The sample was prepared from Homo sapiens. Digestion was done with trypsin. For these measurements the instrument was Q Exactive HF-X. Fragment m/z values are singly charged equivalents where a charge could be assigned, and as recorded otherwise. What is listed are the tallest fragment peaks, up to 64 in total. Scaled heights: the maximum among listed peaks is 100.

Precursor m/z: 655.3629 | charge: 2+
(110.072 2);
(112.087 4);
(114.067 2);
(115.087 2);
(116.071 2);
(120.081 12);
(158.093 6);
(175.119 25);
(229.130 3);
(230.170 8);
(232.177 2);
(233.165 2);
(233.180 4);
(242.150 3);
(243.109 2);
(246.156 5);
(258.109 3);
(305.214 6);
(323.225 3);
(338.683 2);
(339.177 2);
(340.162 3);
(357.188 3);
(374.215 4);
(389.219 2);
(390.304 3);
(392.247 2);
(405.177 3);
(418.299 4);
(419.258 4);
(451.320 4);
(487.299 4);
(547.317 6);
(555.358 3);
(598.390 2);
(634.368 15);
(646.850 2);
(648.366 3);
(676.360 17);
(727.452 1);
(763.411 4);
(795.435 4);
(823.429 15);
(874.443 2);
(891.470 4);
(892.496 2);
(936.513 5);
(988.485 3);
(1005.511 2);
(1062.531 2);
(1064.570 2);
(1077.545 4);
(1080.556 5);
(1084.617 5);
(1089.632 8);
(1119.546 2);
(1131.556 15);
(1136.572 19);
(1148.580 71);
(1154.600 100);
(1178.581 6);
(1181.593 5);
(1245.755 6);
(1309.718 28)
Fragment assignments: 175.119: y1 +R | 246.156: y2 +A | 374.215: y3 +Q | 487.299: y4 +L | 634.368: y5 +F | 763.411: y6 +E | 891.470: y7 +Q | 419.258: b1 +[+304.2071]-N | 547.317: b2 +Q | 676.360: b3 +E | 823.429: b4 +F | 936.513: b5 +L | 1064.570: b6 +Q | 158.093: y1-17 | 229.130: y2-17 | 357.188: y3-17 | 874.443: y7-17 | 648.366: a3 | 795.435: a4 | 646.850: parent-17^2 | 1309.718: parent | 389.219: internal FLQ | 405.177: internal QEF | 112.087: imm. R-17 | 120.081: imm. F | 305.214: whole tag
Call: [+304.2071]-NQEFLQAR
Confidence: firm
PTMs: a TMTpro tag on the N-terminus | Elemental formula: C51[13C]7H93N15[15N]2O17 | Precursor error: +0.1 ppm | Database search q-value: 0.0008 | Protein match: Nestin (NES, P48681) | Neutral mass: 1308.711 Da